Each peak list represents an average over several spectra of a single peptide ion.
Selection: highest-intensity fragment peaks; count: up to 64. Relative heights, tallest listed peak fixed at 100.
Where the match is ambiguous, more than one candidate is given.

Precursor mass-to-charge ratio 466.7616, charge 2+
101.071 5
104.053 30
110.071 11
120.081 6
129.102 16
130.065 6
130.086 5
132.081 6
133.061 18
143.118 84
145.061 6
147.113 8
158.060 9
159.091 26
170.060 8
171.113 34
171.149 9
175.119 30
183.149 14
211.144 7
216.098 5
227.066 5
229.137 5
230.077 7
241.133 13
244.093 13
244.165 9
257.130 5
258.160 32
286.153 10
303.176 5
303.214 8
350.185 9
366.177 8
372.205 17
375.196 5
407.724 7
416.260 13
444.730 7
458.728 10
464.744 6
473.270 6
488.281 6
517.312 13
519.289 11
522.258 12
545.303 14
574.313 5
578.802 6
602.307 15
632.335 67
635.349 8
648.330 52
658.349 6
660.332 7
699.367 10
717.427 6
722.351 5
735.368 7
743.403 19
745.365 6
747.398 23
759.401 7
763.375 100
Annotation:
| m/z | ion |
|---|---|
| 175.119 | y1 +R |
| 517.312 | y5 |
| 717.427 | y7 +SI |
| 145.061 | b2 +SG |
| 216.098 | b3 +A |
Call: SGASISAIAR [90%]
Modifications: none; Chemical formula: C38H69N13O14; Monoisotopic mass: 931.5087 Da; Explained intensity: 6%; Residues the ladder does not order: S1-G2, S4-I5, S6-A9

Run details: Source species: Escherichia coli. Fragmented using HCD.